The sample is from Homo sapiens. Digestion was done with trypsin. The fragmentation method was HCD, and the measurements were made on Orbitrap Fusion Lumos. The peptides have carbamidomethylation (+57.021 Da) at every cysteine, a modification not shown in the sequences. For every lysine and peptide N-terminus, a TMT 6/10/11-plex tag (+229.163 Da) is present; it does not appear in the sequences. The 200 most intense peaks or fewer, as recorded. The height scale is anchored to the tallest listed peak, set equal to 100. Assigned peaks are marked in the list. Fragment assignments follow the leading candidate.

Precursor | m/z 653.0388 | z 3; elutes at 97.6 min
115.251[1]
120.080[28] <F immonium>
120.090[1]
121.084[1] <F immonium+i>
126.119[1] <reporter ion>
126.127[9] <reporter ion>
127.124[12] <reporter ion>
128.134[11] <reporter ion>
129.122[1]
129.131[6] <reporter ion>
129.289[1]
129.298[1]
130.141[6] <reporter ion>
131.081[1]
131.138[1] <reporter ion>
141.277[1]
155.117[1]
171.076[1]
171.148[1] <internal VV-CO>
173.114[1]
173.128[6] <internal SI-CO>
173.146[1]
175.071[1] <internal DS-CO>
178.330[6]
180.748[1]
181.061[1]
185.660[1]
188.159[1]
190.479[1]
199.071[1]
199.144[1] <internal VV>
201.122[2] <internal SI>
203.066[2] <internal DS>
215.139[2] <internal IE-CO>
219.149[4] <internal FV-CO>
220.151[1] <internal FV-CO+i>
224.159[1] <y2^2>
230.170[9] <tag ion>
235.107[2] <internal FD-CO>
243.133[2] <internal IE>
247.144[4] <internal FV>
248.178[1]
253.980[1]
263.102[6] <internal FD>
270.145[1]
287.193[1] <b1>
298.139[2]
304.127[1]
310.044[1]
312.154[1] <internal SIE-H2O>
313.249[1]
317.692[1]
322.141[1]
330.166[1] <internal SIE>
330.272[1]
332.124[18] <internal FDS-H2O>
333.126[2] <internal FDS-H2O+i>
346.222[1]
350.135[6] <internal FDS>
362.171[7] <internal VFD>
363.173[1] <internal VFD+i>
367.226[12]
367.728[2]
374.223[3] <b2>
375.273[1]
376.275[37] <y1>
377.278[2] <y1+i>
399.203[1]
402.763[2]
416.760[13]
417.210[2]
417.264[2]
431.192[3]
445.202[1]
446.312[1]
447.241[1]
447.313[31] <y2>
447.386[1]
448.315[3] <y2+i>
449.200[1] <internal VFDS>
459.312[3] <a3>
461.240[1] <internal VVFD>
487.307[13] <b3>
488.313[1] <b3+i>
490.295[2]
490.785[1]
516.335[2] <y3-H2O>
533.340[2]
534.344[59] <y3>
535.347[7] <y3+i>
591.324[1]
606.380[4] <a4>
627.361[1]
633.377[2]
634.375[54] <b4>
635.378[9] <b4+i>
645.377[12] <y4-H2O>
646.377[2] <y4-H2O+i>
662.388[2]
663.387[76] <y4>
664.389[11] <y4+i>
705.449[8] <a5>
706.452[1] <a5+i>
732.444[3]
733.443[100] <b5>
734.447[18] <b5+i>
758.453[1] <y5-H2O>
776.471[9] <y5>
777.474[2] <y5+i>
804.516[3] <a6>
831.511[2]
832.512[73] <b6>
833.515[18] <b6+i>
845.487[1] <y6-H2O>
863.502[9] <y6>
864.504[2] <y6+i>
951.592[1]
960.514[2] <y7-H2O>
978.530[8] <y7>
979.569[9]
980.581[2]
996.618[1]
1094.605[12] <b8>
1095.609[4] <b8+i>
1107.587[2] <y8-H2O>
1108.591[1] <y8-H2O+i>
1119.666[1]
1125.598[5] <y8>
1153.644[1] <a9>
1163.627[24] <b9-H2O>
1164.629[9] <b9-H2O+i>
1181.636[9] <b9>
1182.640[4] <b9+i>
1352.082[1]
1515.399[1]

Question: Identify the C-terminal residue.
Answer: Residue: lysine (K).

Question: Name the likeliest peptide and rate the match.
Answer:
1) GSIFVVFDSIESAK (0.99)

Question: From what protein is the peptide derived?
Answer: Lupus La protein (SSB, P05455), residues 152 to 165.